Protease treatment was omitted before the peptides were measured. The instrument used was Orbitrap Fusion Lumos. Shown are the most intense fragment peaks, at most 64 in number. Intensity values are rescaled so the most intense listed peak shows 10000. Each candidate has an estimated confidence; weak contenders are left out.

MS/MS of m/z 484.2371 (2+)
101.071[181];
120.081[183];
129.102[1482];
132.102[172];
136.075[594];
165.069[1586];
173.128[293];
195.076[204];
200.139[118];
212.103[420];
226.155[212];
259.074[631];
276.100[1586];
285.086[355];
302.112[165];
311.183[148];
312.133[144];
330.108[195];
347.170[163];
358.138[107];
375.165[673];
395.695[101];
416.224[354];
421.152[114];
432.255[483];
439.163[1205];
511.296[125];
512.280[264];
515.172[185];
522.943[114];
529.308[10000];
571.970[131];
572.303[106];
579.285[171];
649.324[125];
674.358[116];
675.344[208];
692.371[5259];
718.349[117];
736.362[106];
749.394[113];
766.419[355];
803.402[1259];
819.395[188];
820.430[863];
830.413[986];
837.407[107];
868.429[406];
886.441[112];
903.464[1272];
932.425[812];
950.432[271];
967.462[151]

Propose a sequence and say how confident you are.
M[+15.9949]QYPGRSL
Assignment confidence: almost certain, 99%

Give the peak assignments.
y5 529.308, y6 692.371, b2 276.100, y7-NH3 803.402, b3 439.163, y7 820.430, b3-CH4SO 375.165, b2-NH3 259.074, immonium Y 136.075, y4 432.255, b2-CH4SO 212.103, y5-NH3 512.280, y6-NH3 675.344, immonium Q 101.071, y1 132.102, parent 967.462, int PGR 311.183, y5-H2O 511.296, y6-H2O 674.358, b3-H2O 421.152

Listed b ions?
b2 and b3.

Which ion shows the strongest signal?
The ion observed at m/z 529.308 is y5. It represents the last 5 residues (PGRSL), charge 1+.